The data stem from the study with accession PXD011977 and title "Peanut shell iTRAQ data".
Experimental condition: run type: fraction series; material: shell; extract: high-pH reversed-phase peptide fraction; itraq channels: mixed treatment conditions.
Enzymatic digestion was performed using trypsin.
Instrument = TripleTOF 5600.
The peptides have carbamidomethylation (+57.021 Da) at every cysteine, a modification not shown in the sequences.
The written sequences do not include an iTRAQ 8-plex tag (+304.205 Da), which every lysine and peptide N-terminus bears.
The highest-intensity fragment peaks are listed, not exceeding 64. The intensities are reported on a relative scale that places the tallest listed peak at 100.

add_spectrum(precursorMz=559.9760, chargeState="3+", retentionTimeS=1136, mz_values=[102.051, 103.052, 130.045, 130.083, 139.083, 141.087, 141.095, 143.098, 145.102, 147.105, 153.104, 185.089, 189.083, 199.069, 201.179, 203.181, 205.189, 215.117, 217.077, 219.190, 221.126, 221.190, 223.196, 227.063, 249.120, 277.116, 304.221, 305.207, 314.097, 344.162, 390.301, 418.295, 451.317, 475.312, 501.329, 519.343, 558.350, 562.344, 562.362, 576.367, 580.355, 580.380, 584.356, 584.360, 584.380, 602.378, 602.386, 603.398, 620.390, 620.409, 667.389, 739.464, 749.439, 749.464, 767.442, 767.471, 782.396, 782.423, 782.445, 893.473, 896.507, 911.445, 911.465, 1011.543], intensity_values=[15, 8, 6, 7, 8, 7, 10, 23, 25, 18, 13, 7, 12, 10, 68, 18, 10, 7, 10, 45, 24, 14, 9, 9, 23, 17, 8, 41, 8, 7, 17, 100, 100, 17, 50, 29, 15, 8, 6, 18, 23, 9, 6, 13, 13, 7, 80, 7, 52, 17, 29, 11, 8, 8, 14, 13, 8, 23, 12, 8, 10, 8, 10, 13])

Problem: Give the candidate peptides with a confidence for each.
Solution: LTTFEDSEK
Posterior probability: 0.99
Not ruled out: none close

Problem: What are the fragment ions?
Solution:
390.30  a1
418.30  b1
451.32  y1
501.33  b2-H2O
519.34  b2
562.34  y2-H2O
580.36  y2
602.38  b3-H2O
620.39  b3
667.39  y3
739.46  a4
749.44  b4-H2O
767.47  b4
782.42  y4
896.51  b5
911.47  y5
1011.54  b6

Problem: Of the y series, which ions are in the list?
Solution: y1, y2, y3, y4 and y5.

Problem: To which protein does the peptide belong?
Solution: V-type proton ATPase catalytic subunit A (Ahy_A04g021649, A0A445DLJ6), residues 93 to 101.